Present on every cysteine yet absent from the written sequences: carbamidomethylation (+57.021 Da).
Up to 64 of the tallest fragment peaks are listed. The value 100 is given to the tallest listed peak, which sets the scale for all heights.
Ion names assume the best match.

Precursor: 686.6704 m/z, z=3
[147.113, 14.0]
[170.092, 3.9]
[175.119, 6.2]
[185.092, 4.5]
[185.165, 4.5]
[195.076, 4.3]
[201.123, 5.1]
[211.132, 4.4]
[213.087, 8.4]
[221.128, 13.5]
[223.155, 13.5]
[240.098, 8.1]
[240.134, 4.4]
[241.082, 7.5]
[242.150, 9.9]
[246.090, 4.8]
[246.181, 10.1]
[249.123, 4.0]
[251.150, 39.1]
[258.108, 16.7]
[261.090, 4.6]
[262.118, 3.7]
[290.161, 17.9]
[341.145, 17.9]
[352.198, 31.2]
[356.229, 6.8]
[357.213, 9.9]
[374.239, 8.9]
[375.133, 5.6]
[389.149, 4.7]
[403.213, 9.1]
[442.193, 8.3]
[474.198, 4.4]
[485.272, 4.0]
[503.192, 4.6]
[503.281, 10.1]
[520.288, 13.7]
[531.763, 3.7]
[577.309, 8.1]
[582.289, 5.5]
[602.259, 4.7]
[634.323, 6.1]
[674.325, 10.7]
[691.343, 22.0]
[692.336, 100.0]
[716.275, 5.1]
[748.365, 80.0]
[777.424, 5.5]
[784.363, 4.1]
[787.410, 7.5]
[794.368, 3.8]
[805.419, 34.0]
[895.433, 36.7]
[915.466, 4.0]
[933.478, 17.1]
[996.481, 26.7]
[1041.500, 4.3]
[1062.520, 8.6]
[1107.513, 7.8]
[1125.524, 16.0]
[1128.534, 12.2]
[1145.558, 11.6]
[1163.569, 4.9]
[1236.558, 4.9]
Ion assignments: 147.113 (y1), 221.128 (int(TF-CO)), 223.155 (a2), 240.098 (int(QE-H2O)), 242.150 (int(LQ)), 246.090 (int(GGM)), 246.181 (y2), 249.123 (int(TF)), 251.150 (b2), 258.108 (int(QE)), 261.090 (int(ME)), 262.118 (int(FGG)), 341.145 (int(PAGD)), 352.198 (b3), 356.229 (y3-H2O), 357.213 (y3-NH3), 374.239 (y3), 375.133 (int(GGME)), 389.149 (int(MEQ)), 403.213 (b8++), 485.272 (y4-H2O), 503.281 (y4), 520.288 (b5), 531.763 (b10++), 577.309 (b6), 582.289 (b11++), 634.323 (y5), 674.325 (b7-H2O), 691.343 (y6), 692.336 (b7), 748.365 (y7), 777.424 (a8), 787.410 (b8-H2O), 805.419 (b8), 895.433 (y8), 915.466 (b9-H2O), 933.478 (b9), 996.481 (y9), 1062.520 (b10), 1107.513 (y10-H2O), 1125.524 (y10), 1145.558 (b11-H2O), 1163.569 (b11), 1236.558 (y11-NH3)
Top hit: HLTPAGDLQETFGGMEQVK
Chance of being right: 0.99
Modifications: none; Elemental formula: C89H140N24O30S; Monoisotopic mass: 2056.9888 Da; Backbone bonds with an ion: 16 of 18; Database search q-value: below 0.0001; Species: Dicentrarchus labrax; Precursor neutral mass: 2056.989 Da; Residues whose order the peaks leave open: H1-L2, P4-A5

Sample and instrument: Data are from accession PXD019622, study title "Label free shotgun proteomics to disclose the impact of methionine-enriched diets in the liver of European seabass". Sampled organism(s): Dicentrarchus labrax. Sample details: material: liver; time: 85 days of feeding. Digestion was done with trypsin. The peptides were measured on Q Exactive.